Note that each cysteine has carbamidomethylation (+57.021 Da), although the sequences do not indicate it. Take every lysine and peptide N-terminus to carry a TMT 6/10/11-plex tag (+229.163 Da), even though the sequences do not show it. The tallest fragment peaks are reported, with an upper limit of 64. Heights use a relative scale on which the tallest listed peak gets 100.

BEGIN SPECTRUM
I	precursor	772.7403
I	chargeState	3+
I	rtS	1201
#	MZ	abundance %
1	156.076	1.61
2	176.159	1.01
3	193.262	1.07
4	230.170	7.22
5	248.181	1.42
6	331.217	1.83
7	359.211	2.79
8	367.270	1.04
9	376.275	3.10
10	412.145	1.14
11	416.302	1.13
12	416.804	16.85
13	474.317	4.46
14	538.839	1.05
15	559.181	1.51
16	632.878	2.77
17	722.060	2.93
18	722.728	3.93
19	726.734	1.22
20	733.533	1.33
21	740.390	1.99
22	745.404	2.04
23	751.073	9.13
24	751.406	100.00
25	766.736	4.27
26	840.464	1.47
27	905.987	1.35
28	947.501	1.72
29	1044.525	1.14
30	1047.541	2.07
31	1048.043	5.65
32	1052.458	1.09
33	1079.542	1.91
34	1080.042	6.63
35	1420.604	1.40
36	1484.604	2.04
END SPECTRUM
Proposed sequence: EM[Oxidation]MSQAESTEDVKK (confidence 70%); alternatively EMM[Oxidation]SQAESTEDVKK (confidence 25%)
These differ only in where the modification sits.
Source protein: Uncharacterized protein (DQK91_17060, A0A6P1ZDQ9)
Location: 20-33
Organism: Oceanidesulfovibrio marinus
Observed mass: 2315.199 Da
Peak annotations under the best match:
- 230.170: tag ion
- 331.217: a1
- 359.211: b1
- 367.270: y2(2+)
- 376.275: y1
- 416.804: y3(2+)
- 474.317: y4(2+)
- 538.839: y5(2+)
- 632.878: y7(2+)
- 733.533: y2
- 751.406: parent-64(3+)
- 766.736: parent-18(3+)
- 840.464: y11(2+)
- 905.987: y12(2+)
- 1052.458: b7
- 1420.604: b11-64
- 1484.604: b11

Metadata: Species: Oceanidesulfovibrio marinus. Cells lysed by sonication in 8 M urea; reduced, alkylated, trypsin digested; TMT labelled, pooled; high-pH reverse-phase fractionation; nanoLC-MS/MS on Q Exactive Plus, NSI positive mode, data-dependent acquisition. Sample conditions: run type: fraction series; strain: CS1; material: cells. Digest: trypsin. Acquired on Q Exactive Plus with HCD.